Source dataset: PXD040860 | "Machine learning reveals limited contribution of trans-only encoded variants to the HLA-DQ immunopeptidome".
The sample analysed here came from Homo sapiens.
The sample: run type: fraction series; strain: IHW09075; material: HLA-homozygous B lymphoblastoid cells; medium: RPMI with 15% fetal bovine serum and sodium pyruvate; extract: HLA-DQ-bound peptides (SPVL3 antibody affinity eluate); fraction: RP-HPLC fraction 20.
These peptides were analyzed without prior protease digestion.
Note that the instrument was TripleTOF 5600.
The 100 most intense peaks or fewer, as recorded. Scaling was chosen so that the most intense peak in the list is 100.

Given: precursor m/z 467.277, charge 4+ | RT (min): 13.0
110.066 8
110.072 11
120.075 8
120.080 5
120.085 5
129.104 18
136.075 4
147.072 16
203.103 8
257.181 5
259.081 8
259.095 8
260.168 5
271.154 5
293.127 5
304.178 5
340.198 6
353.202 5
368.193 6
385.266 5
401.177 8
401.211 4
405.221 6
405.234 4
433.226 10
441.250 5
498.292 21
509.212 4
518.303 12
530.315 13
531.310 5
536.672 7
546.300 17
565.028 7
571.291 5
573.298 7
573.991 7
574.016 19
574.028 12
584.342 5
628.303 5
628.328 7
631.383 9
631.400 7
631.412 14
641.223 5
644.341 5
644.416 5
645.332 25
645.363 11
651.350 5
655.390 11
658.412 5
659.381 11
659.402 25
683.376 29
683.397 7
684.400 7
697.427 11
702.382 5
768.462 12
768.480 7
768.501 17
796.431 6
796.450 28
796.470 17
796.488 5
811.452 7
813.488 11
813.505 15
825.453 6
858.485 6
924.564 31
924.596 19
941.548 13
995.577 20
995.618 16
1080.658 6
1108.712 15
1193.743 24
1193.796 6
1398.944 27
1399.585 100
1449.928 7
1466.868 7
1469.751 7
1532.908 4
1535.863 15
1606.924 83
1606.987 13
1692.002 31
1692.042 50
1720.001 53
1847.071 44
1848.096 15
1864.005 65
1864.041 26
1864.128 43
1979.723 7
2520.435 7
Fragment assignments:
b13	1606.924
b14	1720.001
a14	1692.002
b7	924.564
b6	796.450
y5	645.332
b8 2+	498.292
b8	995.577
b14 3+	574.016
b4	546.300
y1	147.072
y4	530.315
a6	768.462
a4	518.303
H immonium	110.072
b5	659.381
b3	433.226
a5	631.400
a3	405.221
y2	260.168
y4 isotope	531.310
y5-NH3	628.303
b2	304.178
F immonium	120.080
Peptide call: FREIIHKALIDRNIQ
Certainty: confident, 99%
Modified residues: none
Chemical formula: C84H140N26O22
Backbone bonds with an ion: 11 of 14
Protein: Tumor necrosis factor alpha-induced protein 3 (TNFAIP3, P21580)
Species: Homo sapiens
Order not fixed by the main ion series: F1-R2, R12-N13